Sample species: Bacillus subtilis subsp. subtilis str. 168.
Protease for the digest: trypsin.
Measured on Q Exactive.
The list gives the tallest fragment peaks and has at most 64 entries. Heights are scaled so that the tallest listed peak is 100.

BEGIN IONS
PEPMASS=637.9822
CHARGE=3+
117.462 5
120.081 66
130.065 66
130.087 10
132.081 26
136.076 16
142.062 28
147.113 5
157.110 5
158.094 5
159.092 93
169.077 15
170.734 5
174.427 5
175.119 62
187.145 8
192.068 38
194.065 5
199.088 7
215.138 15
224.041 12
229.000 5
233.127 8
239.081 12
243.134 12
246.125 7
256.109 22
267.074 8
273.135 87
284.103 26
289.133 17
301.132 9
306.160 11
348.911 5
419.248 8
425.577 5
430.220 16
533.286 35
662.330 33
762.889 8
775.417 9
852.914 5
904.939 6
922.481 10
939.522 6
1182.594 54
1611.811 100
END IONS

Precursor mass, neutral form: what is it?
Evaluating 3 × (m/z − 1.00728) gives 1910.925 Da.

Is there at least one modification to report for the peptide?
Modifications to report: none.

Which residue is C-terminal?
The residue is arginine (R).

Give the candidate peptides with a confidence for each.
NWSWRPYFLENIMR - 0.99

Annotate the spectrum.
y_1 175.119, y_2 306.160, y_3 419.248, y_4 533.286, y_5 662.330, y_6 775.417, y_7 922.481, y_9 1182.594, y_11²⁺ 762.889, y_12 1611.811, b_2 301.132, y_1-H2O 157.110, y_1-NH3 158.094, y_2-NH3 289.133, b_2-NH3 284.103, a_2 273.135, int(LE-CO) 215.138, int(LE) 243.134, int(SWR) 430.220, immonium F 120.081, immonium Y 136.076, immonium W 159.092

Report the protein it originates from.
Uncharacterized EAL-domain containing protein YkuI (ykuI, O35014), residues 343 to 356.

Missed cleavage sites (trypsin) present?
None were missed.